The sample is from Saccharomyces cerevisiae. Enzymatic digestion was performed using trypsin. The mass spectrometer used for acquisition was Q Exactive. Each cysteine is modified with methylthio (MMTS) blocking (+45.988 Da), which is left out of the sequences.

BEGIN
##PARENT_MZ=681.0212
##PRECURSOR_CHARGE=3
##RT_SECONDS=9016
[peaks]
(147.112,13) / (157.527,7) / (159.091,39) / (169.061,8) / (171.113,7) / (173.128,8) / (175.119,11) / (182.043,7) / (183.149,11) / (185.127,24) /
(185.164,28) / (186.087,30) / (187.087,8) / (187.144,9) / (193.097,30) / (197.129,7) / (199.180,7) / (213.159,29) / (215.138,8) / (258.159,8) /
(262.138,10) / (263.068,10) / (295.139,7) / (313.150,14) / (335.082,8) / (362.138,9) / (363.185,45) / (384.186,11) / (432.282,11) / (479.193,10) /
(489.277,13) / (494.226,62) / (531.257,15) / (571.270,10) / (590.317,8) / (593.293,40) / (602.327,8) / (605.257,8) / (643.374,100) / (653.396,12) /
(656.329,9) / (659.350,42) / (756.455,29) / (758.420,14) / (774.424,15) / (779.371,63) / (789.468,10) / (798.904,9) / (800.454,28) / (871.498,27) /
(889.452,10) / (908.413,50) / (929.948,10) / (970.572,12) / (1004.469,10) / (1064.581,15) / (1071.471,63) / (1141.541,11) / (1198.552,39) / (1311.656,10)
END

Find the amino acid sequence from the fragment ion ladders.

The precursor sits at m/z 681.0212 with charge 3+, so the neutral mass is 2040.042 Da.

With water plus a proton (19.018) as the starting point, the y ladder from the C-terminus reads:
y1 147.112: +128.094 = K
y2 262.138: +115.026 = D
y3 363.185: +101.047 = T
y4 494.226: +131.041 = M
y5 593.293: +99.067 = V
y6 779.371: +186.078 = W
y7 908.413: +129.042 = E
y8 1071.471: +163.058 = Y
Interval from the last y ion to the full peptide (MH+): 969.58 = a gap, left open

Beginning at a proton (1.007), read the b ions from the N-terminus:
b2 213.159: +212.152 = possibly L/I + V (order not shown)
b(n) 653.396: +440.237 = a gap, left open
b(n) 800.454: +147.058 = F
b(n) 871.498: +71.044 = A
b(n) 970.572: +99.074 = V

These singly charged ions give only part of the sequence: {212.152}{440.237}FAVYEWVMTDK.

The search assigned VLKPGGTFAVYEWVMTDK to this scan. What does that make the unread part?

212.152 Da is VL, whose residues add up to 212.152.
440.237 Da is KPGGT, whose residues add up to 440.238.
Calculated mass 2040.039 Da; observed 2040.042 Da.

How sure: confident, 99%
Peak assignments:
* 147.112 = y1
* 159.091 = immonium W
* 171.113 = internal-AV
* 185.164 = a2
* 213.159 = b2
* 262.138 = y2
* 313.150 = internal-PGGT
* 363.185 = y3
* 479.193 = internal-YEW
* 494.226 = y4
* 531.257 = internal-PGGTFA
* 593.293 = y5
* 653.396 = b7
* 779.371 = y6
* 800.454 = b8
* 871.498 = b9
* 908.413 = y7
* 970.572 = b10
* 1071.471 = y8